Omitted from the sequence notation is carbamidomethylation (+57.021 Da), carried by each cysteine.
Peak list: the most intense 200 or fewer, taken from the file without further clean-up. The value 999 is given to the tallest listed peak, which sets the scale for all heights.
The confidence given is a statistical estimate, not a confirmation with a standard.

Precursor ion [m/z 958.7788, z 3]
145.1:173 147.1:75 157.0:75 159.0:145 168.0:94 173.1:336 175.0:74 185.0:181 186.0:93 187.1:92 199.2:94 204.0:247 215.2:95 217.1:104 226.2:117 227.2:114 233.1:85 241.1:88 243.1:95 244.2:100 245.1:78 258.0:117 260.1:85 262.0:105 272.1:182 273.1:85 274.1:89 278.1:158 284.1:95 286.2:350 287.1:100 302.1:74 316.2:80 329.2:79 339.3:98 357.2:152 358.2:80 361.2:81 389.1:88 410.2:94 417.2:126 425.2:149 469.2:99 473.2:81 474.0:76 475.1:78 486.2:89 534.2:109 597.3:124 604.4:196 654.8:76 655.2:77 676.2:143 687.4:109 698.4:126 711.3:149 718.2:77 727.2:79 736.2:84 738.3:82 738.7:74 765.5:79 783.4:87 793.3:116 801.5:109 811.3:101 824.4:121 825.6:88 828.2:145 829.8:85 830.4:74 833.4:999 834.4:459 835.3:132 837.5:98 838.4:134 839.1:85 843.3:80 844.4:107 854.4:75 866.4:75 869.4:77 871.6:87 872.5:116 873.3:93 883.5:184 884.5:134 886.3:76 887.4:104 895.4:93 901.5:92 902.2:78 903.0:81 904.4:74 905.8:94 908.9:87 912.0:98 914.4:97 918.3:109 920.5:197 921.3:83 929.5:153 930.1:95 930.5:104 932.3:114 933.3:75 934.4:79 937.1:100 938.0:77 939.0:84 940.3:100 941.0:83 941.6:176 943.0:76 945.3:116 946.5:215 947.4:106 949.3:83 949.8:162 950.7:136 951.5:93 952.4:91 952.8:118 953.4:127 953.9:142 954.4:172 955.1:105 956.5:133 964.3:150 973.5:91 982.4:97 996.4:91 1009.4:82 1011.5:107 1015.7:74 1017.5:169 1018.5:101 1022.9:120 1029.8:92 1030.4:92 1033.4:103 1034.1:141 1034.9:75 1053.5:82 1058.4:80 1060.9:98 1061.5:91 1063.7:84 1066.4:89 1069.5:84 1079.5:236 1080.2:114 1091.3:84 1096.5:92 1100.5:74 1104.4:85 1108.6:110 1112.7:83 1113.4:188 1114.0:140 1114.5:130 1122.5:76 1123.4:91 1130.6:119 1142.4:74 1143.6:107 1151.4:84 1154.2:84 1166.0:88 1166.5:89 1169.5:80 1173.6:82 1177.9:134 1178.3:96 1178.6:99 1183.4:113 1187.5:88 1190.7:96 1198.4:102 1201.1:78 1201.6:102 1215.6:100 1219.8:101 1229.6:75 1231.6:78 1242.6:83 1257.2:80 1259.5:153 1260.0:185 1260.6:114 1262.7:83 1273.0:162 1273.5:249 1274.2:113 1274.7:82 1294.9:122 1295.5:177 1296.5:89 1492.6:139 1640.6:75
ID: TALAYECFQDQDNSTLALPSDQKMK
Estimated confidence: almost certain
Molecular formula: C122H192N32O44S2
Monoisotopic mass: 2873.3212 Da
Error: -2.3 ppm
Backbone bonds with an ion: 13 of 24
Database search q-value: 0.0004
Protein's organism: Homo sapiens
Measured neutral mass: 2873.315 Da
Order taken from the database: T1-A2, E6-D10, Q11-S14, P19-D21, Q22-K23
Marked peaks: 833.4 y7 | 834.4 y7+i | 286.2 b3 | 173.1 b2 | 946.5 y8 | 145.1 a2 | 1017.5 y9 | 278.1 y2 | 929.5 b16^2 or y8-NH3 | 357.2 b4 | 838.4 y15^2 | 1130.6 y10 | 534.2 y4 | 947.4 y8+i | 1018.5 y9+i | 1178.3 y20^2 | 1066.4 b9-H2O | 260.1 y2-H2O | 765.5 y14-H2O^2 | 329.2 a4 | 1231.6 y11 | 718.2 y6-H2O | 147.1 y1

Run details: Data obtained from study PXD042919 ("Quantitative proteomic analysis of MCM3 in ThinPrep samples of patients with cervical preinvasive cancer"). Sample: Homo sapiens. The sample: material: cervical cytology cells (ThinPrep liquid-based sample); method: Orbitrap Fusion, DDA. Digest: trypsin. Low-resolution MS/MS; allow 0.5 m/z on fragment masses.